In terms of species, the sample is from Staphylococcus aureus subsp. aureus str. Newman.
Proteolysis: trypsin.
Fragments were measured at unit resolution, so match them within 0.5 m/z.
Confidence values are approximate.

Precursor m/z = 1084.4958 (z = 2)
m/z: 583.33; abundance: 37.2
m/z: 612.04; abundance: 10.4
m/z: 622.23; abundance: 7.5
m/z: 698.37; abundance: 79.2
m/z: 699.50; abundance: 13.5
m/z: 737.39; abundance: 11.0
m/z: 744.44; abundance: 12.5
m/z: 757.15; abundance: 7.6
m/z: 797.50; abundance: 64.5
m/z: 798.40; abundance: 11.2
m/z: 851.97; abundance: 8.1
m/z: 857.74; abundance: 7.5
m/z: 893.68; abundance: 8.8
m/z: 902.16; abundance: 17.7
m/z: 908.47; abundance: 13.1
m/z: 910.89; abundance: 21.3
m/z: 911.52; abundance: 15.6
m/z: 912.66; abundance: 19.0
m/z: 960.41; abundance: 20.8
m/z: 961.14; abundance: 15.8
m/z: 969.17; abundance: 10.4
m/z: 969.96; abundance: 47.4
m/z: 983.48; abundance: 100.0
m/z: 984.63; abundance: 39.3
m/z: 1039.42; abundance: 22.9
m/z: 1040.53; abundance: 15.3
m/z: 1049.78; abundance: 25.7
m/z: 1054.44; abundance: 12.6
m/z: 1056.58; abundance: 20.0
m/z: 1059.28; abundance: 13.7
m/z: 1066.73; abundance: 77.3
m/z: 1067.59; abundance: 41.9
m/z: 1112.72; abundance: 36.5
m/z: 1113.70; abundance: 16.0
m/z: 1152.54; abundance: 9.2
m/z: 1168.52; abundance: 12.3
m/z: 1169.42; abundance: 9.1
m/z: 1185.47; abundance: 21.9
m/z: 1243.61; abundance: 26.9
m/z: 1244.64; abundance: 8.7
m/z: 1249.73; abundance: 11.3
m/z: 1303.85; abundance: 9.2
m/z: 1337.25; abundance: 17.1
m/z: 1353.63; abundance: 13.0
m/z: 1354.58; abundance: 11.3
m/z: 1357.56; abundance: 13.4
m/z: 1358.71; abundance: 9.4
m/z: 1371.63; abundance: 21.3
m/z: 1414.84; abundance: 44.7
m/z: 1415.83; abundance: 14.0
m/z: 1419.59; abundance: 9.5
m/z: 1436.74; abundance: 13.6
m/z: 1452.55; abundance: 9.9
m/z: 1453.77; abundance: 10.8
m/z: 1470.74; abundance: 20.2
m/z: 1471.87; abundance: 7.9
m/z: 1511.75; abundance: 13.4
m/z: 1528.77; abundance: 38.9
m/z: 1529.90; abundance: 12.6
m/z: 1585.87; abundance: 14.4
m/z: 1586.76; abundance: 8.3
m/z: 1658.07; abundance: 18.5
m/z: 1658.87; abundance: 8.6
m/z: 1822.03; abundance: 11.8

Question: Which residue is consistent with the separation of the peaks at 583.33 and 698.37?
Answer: The observed gap, 115.04, agrees with the residue mass of aspartate (D), 115.03.

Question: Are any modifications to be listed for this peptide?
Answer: Yep: a heavy SILAC label on K19.

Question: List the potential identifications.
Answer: TFVYENGNMEWVDGNLGSK(+8) (99%)

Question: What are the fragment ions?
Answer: [(583.33, "y6"), (698.37, "y7"), (699.50, "y7 13C"), (737.39, "b6-17"), (797.50, "y8"), (798.40, "y8 13C"), (908.47, "b8-17"), (910.89, "y16^2+"), (960.41, "y17^2+"), (983.48, "y9"), (984.63, "y9 13C"), (1039.42, "b9-17"), (1040.53, "b9-17 13C"), (1056.58, "b9"), (1112.72, "y10"), (1113.70, "y10 13C"), (1168.52, "b10-17"), (1169.42, "b10-17 13C"), (1185.47, "b10"), (1243.61, "y11"), (1244.64, "y11 13C"), (1353.63, "b11-18"), (1357.56, "y12"), (1358.71, "y12 13C"), (1371.63, "b11"), (1414.84, "y13"), (1415.83, "y13 13C"), (1452.55, "b12-18"), (1453.77, "b12-17"), (1470.74, "b12"), (1471.87, "b12 13C"), (1511.75, "y14-17"), (1528.77, "y14"), (1529.90, "y14 13C"), (1585.87, "b13"), (1586.76, "b13 13C")]